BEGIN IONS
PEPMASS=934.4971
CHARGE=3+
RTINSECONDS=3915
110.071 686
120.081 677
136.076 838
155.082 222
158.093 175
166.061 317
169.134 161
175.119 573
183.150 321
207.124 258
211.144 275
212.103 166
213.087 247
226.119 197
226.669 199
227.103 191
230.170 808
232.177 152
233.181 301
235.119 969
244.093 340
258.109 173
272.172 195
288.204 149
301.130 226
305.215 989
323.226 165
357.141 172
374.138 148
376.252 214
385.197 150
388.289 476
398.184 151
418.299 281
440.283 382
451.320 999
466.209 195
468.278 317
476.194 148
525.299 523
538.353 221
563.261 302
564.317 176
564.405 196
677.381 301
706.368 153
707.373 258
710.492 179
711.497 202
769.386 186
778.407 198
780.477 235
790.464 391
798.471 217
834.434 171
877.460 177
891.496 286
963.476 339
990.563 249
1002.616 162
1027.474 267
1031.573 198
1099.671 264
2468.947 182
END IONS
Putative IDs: {"[TMTpro]-YGPM[Oxidation]EEPLVIEK[TMTpro]DLPHYF": 0.90}
Modifications: a TMTpro tag on the N-terminus, oxidation on M4 and a TMTpro tag on K12
Monoisotopic mass: 2800.4643 Da
Precursor mass error: +1.8 ppm
Share of listed intensity explained: 35%
Backbone bonds with an ion: 6 of 17
Species: Homo sapiens
Order taken from the database: P3-M4, P7-L14, H16-F18
Fragment assignments:
- 466.209: y3 +HYF
- 563.261: y4 +P
- 468.278: b1 +[TMTpro]-Y
- 525.299: b2 +G
- 769.386: b4 +PM[Oxidation]
- 1027.474: b6 +EE
- 834.434: b5-CH4SO
- 963.476: b6-CH4SO
- 440.283: a1
- 374.138: internal-PM[Oxidation]E
- 398.184: internal-PHY
- 677.381: internal-EK[TMTpro]D
- 790.464: internal-IEK[TMTpro]D
- 110.071: imm. H
- 120.081: imm. F
- 136.076: imm. Y
- 305.215: cleaved tag

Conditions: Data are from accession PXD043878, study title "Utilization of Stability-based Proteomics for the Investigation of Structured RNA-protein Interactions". Sample from Homo sapiens. Conditions of this sample: strain: LNCaP; material: nuclear lysate. Cleaved with trypsin. Instrument and fragmentation method: Orbitrap Exploris 480, HCD.